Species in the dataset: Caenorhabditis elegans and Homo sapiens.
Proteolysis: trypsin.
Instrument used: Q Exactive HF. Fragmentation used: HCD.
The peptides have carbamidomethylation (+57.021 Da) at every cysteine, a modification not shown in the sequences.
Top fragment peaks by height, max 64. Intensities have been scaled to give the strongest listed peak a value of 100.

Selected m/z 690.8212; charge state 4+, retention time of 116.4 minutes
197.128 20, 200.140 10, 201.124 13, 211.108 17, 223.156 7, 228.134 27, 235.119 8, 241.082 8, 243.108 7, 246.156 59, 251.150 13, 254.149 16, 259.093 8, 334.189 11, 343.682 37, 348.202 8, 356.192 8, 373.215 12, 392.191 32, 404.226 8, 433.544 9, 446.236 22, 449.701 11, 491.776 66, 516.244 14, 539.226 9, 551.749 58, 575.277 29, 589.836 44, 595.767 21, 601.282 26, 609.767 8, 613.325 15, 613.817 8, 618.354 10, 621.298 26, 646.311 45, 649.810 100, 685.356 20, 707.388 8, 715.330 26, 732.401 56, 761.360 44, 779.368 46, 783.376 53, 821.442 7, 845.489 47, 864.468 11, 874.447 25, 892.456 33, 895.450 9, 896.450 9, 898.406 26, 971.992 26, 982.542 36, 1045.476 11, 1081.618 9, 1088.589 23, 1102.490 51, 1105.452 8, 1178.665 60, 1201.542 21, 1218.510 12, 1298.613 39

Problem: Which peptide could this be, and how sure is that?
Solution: LNQEEM(ox)RDWIMPVGFDHAEAEAR
Estimated probability: 98%

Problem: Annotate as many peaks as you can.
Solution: 197.13 -> internal PV; 200.14 -> a2; 211.11 -> b2-NH3; 228.13 -> b2; 241.08 -> internal EE-H2O; 243.11 -> internal NQ; 246.16 -> y2; 254.15 -> internal PVG; 259.09 -> internal EE; 356.19 -> b3; 392.19 -> y7²⁺; 433.54 -> y12³⁺; 446.24 -> y4; 449.70 -> y8²⁺; 516.24 -> internal PVGFD; 551.75 -> y10²⁺; 575.28 -> y5; 601.28 -> y11²⁺; 609.77 -> b9²⁺; 646.31 -> y6; 649.81 -> y12²⁺; 715.33 -> y13²⁺; 783.38 -> y7; 898.41 -> y8; 1045.48 -> y9; 1102.49 -> y10; 1218.51 -> b9; 1298.61 -> y12

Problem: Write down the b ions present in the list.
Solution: b2, b3 and b9.

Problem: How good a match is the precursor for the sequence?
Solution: The theoretical value, m/z 690.8181, yields a relative error of +4.5 ppm.

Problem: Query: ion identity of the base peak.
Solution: m/z 649.810 = y12²⁺; the last 12 residues (PVGFDHAEAEAR), charge 2+.